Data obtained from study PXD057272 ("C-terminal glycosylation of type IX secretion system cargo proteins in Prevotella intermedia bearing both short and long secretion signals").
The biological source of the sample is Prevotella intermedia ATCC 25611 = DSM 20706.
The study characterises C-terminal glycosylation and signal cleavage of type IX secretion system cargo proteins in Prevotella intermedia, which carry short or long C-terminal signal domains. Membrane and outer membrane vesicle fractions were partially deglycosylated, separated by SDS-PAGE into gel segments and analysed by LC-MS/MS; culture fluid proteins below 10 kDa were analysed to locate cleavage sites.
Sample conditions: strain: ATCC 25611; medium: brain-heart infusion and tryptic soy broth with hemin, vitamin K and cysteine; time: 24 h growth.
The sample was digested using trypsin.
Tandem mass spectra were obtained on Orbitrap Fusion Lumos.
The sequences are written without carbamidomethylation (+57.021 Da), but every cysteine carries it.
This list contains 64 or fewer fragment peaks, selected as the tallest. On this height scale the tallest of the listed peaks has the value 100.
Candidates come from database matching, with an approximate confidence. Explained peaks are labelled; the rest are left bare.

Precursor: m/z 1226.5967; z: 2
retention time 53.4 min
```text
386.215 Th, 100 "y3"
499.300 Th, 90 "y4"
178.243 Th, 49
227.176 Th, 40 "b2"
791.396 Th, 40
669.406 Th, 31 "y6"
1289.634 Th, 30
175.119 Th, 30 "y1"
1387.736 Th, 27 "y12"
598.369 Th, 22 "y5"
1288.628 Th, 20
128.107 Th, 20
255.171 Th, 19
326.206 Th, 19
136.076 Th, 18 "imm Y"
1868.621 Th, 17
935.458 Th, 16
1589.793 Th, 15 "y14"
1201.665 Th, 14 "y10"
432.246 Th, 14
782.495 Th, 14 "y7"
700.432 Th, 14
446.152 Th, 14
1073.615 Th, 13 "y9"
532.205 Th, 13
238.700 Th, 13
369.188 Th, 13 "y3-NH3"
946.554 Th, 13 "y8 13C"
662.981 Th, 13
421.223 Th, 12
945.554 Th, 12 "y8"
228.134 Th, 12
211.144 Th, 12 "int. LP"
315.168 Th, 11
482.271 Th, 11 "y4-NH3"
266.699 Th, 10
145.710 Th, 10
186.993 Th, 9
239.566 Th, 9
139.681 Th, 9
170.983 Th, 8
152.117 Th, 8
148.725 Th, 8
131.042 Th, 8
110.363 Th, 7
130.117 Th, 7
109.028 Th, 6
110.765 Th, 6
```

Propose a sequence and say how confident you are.
IIVSGDDYSDGEQQYLAVLPNR
P(correct): 99%
Other possibilities: n/a

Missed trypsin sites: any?
Missed sites: 0.